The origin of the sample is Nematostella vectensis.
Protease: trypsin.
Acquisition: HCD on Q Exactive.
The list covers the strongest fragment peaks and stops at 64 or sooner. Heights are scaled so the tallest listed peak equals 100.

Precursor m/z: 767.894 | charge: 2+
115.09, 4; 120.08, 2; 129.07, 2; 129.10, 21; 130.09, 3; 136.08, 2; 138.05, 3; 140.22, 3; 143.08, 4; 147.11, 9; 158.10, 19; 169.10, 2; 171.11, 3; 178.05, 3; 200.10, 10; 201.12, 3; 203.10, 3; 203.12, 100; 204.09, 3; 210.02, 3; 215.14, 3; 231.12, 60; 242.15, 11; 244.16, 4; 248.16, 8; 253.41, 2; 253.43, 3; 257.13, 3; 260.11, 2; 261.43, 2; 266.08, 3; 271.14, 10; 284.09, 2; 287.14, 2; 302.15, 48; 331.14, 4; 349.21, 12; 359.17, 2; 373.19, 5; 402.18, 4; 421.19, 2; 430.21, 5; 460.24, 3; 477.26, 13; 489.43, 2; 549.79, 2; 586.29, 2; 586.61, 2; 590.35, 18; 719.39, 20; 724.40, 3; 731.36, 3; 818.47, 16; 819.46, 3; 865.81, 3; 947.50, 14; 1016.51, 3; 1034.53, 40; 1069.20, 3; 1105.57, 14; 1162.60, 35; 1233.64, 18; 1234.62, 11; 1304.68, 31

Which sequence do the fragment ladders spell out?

Precursor m/z = 767.894, charge = 2+, neutral mass = 1533.773 Da.

The y ions, taken from the C-terminus, build up from water plus a proton (19.018):
y1 147.11: +128.09 = K
y2 248.16: +101.05 = T
y3 349.21: +101.05 = T
y4 477.26: +128.05 = Q
y5 590.35: +113.09 = L/I
y6 719.39: +129.04 = E
y7 818.47: +99.08 = V
y8 947.50: +129.03 = E
y9 1034.53: +87.03 = S
y10 1105.57: +71.04 = A
y11 1162.60: +57.03 = G
y12 1233.64: +71.04 = A
y13 1304.68: +71.04 = A
Delta (MH+ - last y): 230.10 = a gap (could be E + T, or M + V, in either order)

b ions: N-terminus first, starting mass one proton (1.007):
b2 231.12: +230.11 = a gap (could be M + V, in either order)
b3 302.15: +71.03 = A
b4 373.19: +71.04 = A
b5 430.21: +57.02 = G

Putting the steps together: <230.11>AAGASEVELQTTK. This is not a full sequence. L stands for leucine or isoleucine, which have the same mass.

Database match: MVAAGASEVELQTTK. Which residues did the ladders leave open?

MV weighs 230.109, for the gap of 230.11.
Peptide mass: 1533.771 Da (calculated).

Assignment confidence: 99%
Ion assignments: 115.09 -> int. AA-CO; 129.07 -> int. AG; 129.10 -> y1-H2O; 130.09 -> y1-NH3; 143.08 -> int. AA; 147.11 -> y1; 171.11 -> int. VA; 200.10 -> int. AAG; 203.10 -> int. TT; 203.12 -> a2; 231.12 -> b2; 242.15 -> int. LQ; 248.16 -> y2; 271.14 -> int. AAGA; 287.14 -> int. AGAS; 302.15 -> b3; 349.21 -> y3; 373.19 -> b4; 430.21 -> b5; 460.24 -> y4-NH3; 477.26 -> y4; 590.35 -> y5; 719.39 -> y6; 818.47 -> y7; 947.50 -> y8; 1016.51 -> y9-H2O; 1034.53 -> y9; 1105.57 -> y10; 1162.60 -> y11; 1233.64 -> y12; 1304.68 -> y13